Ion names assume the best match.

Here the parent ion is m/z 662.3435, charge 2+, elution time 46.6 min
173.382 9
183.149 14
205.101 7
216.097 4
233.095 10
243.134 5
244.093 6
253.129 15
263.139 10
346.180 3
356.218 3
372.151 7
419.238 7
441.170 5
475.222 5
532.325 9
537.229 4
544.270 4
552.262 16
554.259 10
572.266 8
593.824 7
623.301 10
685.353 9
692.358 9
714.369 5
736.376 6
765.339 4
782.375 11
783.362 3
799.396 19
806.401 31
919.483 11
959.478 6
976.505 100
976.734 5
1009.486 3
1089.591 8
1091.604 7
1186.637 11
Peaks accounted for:
205.101  a2
233.095  b2
253.129  y2
346.180  b3
475.222  b4
552.262  y5
623.301  y6
736.376  y7
1091.604  y10
Top candidate: TMLELLAPMAPH
Match probability: 0.99
Elemental formula: C59H98N14O16S2; Bond coverage: 7 of 11; Protein: Leucine--tRNA ligase (leuS, A0A0D8FV22); Position in protein: 719-730

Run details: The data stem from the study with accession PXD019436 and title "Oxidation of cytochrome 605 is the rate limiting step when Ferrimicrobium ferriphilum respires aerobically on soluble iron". Taxonomy: Ferrimicrobium acidiphilum DSM 19497. Recorded for this sample: strain: DSM 19497; material: cells. enzyme=trypsin. Peptides were fragmented with HCD and the spectra were recorded on Orbitrap Fusion.